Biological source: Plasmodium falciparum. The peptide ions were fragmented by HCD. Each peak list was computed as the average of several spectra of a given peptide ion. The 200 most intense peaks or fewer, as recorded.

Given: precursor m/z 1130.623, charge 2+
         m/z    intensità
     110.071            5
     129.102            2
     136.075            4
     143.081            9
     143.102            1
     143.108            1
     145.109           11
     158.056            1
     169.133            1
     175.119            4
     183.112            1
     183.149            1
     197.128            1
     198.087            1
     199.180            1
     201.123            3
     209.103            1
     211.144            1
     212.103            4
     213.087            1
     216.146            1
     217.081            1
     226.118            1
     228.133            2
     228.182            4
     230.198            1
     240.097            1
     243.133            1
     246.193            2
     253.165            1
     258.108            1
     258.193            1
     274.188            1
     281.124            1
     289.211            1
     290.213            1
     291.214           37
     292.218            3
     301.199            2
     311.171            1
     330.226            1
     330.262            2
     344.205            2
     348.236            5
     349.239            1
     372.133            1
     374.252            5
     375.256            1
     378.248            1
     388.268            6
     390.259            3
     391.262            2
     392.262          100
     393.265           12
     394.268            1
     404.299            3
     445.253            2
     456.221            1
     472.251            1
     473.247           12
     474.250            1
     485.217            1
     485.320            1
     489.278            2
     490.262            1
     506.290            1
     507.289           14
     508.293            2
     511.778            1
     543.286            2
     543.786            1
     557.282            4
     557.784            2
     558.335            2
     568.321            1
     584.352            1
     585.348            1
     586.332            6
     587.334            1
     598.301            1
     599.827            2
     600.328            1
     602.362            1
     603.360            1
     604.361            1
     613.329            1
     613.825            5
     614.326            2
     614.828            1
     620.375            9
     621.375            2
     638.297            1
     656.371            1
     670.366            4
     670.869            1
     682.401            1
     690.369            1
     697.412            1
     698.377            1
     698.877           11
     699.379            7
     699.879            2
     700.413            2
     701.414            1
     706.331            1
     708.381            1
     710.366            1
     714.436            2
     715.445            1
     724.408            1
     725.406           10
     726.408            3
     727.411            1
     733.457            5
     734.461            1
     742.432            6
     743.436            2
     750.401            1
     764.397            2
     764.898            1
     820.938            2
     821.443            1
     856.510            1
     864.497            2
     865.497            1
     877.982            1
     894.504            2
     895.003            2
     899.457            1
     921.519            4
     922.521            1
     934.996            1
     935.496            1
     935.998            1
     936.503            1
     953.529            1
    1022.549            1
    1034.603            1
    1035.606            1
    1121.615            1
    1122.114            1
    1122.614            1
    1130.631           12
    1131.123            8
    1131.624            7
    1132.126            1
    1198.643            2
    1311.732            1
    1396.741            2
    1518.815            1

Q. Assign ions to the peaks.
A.
whole tag	145.109
internal PN	212.103
b1	216.146
internal DT	217.081
internal QE-H2O	240.097
internal EL	243.133
internal QE	258.108
y1-NH3	274.188
y1	291.214
y1 13C	292.218
b2	344.205
internal PNC(cam)	372.133
y2-H2O	374.252
y2-H2O 13C	375.256
y2	392.262
y2 13C	393.265
y2 13C2	394.268
a3	445.253
b3-NH3	456.221
b3	473.247
b3 13C	474.250
internal PNC(cam)L	485.217
y3-H2O	489.278
y3-NH3	490.262
y3	507.289
y3 13C	508.293
b8^2	557.282
b8^2 13C	557.784
a4	558.335
b4-H2O	568.321
b4	586.332
b4 13C	587.334
internal PNC(cam)LL	598.301
y4-H2O	602.362
b9^2	613.825
b9^2 13C	614.326
b9^2 13C2	614.828
y4	620.375
y4 13C	621.375
b10^2	670.366
b10^2 13C	670.869
b11-NH3^2	690.369
b11^2	698.877
b11^2 13C	699.379
b11^2 13C2	699.879
a5	714.436
a5 13C	715.445
b5-NH3	725.406
b5-NH3 13C	726.408
b5-NH3 13C2	727.411
y5	733.457
y5 13C	734.461
b5	742.432
b5 13C	743.436
b12^2	764.397
b12^2 13C	764.898
b13^2	820.938
b13^2 13C	821.443
y6	864.497
y6 13C	865.497
y14^2	894.504
y14^2 13C	895.003
y7	921.519
y7 13C	922.521
b15^2	934.996
b15^2 13C	935.496
b15^2 13C2	935.998
b15^2 13C3	936.503
b7	953.529
y8	1034.603
y8 13C	1035.606
parent-H2O^2	1121.615
parent-H2O^2 13C	1122.114
parent-H2O^2 13C2	1122.614
parent^2	1130.631
parent^2 13C	1131.123
parent^2 13C2	1131.624
parent^2 13C3	1132.126
b11	1396.741
y12	1518.815

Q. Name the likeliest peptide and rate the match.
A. (itraq4)-AQELRPNC(cam)LLGMLLDTK(itraq4)
Match probability: 99%

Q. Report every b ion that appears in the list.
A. b1, b2, b3, b4, b5, b7, b8, b9, b10, b11, b12, b13 and b15.